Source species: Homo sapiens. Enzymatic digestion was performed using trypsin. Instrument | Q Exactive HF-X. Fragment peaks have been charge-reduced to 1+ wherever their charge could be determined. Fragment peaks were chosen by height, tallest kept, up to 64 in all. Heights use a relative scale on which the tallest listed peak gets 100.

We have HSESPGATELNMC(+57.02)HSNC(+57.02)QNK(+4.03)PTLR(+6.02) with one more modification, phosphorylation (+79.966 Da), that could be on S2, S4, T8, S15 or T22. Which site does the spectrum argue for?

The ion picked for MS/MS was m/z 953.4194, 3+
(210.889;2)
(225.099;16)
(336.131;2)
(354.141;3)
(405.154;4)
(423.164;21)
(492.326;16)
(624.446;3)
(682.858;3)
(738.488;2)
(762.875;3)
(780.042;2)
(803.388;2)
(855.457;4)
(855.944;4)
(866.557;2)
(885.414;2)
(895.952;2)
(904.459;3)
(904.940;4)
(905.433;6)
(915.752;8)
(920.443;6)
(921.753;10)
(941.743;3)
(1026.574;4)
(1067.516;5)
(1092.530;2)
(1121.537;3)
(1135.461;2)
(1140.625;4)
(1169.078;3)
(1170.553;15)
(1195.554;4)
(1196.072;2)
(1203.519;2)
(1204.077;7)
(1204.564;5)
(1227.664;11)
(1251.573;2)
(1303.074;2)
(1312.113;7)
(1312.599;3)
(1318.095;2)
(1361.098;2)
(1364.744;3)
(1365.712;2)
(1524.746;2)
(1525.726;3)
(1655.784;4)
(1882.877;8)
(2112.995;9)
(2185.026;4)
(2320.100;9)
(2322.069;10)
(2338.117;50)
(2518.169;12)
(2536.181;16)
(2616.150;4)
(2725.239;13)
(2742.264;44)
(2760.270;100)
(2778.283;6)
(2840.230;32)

The ion evidence from b2+ at 225.099 and b3+ at 354.141 matches a modified S4 and not a modification on S2. Judged by y18++ at 1092.530, y17+ at 2112.995 and y20+ at 2338.117, the fit is to S4 and not to T8. S4, not S15, is consistent with y10+ at 1227.664, y17+ at 2112.995 and y20+ at 2338.117. Result: site S4, HSES(+79.97)PGATELNMC(+57.02)HSNC(+57.02)QNK(+4.03)PTLR(+6.02).

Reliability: 99%
Fragment matches: 225.099 (b2+); 336.131 (b3-H2O+); 354.141 (b3+); 423.164 (b4-H3PO4+); 492.326 (y4+); 624.446 (y5+); 682.858 (y11++); 738.488 (y6+); 762.875 (y12++); 866.557 (y7+); 885.414 (y14++); 1026.574 (y8+); 1092.530 (y18++); 1140.625 (y9+); 1204.077 (y21-H3PO4++); 1227.664 (y10+); 1312.113 (y23-H3PO4++); 1361.098 (y23++); 1524.746 (y12+); 1655.784 (y13+); 2112.995 (y17+); 2320.100 (y20-H2O+); 2338.117 (y20+); 2536.181 (y22-H3PO4+); 2616.150 (y22-H2O+)